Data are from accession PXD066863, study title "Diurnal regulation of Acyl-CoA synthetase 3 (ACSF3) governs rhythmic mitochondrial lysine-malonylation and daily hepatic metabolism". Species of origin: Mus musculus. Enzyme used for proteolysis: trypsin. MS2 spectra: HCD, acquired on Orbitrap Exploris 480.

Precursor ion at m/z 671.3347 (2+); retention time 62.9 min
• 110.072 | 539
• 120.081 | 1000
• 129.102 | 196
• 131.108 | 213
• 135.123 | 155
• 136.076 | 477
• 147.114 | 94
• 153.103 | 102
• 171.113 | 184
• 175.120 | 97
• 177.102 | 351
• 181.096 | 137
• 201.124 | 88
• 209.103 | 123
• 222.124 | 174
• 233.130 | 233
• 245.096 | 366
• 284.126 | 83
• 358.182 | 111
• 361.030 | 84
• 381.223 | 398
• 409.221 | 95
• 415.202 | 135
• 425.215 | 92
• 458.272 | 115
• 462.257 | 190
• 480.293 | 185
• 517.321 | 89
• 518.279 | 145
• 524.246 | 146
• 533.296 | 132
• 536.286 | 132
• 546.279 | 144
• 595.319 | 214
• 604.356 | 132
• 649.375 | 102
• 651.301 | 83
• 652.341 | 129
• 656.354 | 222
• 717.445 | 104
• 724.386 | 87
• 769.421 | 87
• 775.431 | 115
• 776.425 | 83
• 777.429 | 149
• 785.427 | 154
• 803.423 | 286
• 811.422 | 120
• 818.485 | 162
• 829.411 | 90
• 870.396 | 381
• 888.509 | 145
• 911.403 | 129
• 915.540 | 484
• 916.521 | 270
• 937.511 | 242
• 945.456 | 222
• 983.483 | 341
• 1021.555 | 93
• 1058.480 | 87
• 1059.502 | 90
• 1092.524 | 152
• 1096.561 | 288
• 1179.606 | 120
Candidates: {"VALFGGFYSC(cam)SK(+6)": "40%", "something else": "60%"}
Measured neutral mass: 1340.655 Da
Fragment matches:
• 110.072 | 539 = ?
• 120.081 | 1000 = imm F
• 129.102 | 196 = ?
• 131.108 | 213 = ?
• 135.123 | 155 = y1-H2O
• 136.076 | 477 = imm Y
• 147.114 | 94 = ?
• 153.103 | 102 = b2-H2O
• 171.113 | 184 = b2
• 175.120 | 97 = ?
• 177.102 | 351 = ?
• 181.096 | 137 = ?
• 201.124 | 88 = ?
• 209.103 | 123 = ?
• 222.124 | 174 = ?
• 233.130 | 233 = ?
• 245.096 | 366 = ?
• 284.126 | 83 = ?
• 358.182 | 111 = ?
• 361.030 | 84 = ?
• 381.223 | 398 = ?
• 409.221 | 95 = ?
• 415.202 | 135 = ?
• 425.215 | 92 = ?
• 458.272 | 115 = ?
• 462.257 | 190 = ?
• 480.293 | 185 = ?
• 517.321 | 89 = ?
• 518.279 | 145 = ?
• 524.246 | 146 = ?
• 533.296 | 132 = ?
• 536.286 | 132 = ?
• 546.279 | 144 = ?
• 595.319 | 214 = ?
• 604.356 | 132 = ?
• 649.375 | 102 = ?
• 651.301 | 83 = ?
• 652.341 | 129 = ?
• 656.354 | 222 = ?
• 717.445 | 104 = ?
• 724.386 | 87 = ?
• 769.421 | 87 = ?
• 775.431 | 115 = ?
• 776.425 | 83 = ?
• 777.429 | 149 = ?
• 785.427 | 154 = ?
• 803.423 | 286 = ?
• 811.422 | 120 = ?
• 818.485 | 162 = ?
• 829.411 | 90 = ?
• 870.396 | 381 = ?
• 888.509 | 145 = ?
• 911.403 | 129 = y8
• 915.540 | 484 = ?
• 916.521 | 270 = ?
• 937.511 | 242 = ?
• 945.456 | 222 = ?
• 983.483 | 341 = ?
• 1021.555 | 93 = ?
• 1058.480 | 87 = y9
• 1059.502 | 90 = ?
• 1092.524 | 152 = ?
• 1096.561 | 288 = ?
• 1179.606 | 120 = ?